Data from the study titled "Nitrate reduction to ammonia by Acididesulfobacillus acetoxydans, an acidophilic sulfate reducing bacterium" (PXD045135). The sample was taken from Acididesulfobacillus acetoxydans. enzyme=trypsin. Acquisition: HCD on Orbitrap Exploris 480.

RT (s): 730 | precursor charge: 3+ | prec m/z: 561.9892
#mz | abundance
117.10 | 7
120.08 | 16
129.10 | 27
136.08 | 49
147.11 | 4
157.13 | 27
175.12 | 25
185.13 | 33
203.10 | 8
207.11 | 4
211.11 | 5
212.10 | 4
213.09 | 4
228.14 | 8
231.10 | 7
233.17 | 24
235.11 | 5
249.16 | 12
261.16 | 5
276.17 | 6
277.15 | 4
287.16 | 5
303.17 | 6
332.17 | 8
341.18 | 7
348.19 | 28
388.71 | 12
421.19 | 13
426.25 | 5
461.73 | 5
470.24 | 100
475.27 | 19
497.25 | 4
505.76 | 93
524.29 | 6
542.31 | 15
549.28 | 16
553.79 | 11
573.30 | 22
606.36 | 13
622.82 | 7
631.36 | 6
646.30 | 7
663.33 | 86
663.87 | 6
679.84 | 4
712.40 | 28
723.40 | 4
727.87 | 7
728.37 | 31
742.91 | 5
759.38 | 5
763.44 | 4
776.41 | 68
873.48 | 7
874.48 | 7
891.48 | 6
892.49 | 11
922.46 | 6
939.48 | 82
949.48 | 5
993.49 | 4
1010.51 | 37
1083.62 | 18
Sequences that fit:
1. IFPDKPITAKPAETR	confident, 99%
PTMs: none; Error: +6.1 ppm; Bonds covered: 9 of 14; Protein: Large ribosomal subunit protein uL16 (rplP, A0A8S0W1Z0); Protein positions: 68-82; Species: Acididesulfobacillus acetoxydans
Annotation: y1 (175.12); y2 (276.17); y5 (573.30); y5^2 (287.16); y8 (873.48); y10 (1083.62); y10^2 (542.31); y11^2 (606.36); y12^2 (663.87); y13^2 (712.40); y13^3 (475.27); y14^3 (524.29); b2 (261.16); b6-NH3^2 (341.18); a2 (233.17); F immonium (120.08); y8 iso1 (874.48)
Likely also present: IAYINKMDR, charge 2, m/z 562.30; its peaks: b2 (185.13); b3 (348.19); y3 (421.19); y4 (549.28); y5 (663.33); y6 (776.41); y7 (939.48); y8 (1010.51)